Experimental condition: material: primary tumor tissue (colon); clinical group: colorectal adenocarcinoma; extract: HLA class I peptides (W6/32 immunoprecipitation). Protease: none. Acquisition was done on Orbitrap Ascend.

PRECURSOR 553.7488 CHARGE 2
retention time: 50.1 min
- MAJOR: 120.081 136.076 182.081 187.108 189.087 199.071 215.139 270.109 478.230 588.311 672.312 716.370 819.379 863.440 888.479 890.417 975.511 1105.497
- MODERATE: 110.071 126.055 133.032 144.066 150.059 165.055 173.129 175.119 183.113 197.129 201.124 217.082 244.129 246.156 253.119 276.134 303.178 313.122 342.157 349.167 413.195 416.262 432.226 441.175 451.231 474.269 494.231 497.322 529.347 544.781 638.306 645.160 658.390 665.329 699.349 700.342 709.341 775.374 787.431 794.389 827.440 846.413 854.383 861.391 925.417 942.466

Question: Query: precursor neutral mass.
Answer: It is 1105.483 Da, since (m/z − 1.00728) × 2 gives that value.

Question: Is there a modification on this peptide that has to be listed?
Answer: No, nothing to report.

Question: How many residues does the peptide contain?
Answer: 10 amino acid residues.

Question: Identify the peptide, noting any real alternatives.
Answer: DTAFGHPQAY
P(correct): 99%

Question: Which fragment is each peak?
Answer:
imm(H)	110.071
imm(F)	120.081
imm(Y)	136.076
y1	182.081
a2	189.087
b2-18	199.071
b2	217.082
y2	253.119
b3-18	270.109
int AFG	276.134
int FGH	342.157
int AFGH	413.195
y4	478.230
y6	672.312
y7	819.379
b8	854.383
y8	890.417
b9	925.417

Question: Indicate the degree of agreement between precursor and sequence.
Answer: The m/z calculates to 553.7487, so the error is +0.2 ppm.

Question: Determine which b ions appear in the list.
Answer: b2, b8 and b9.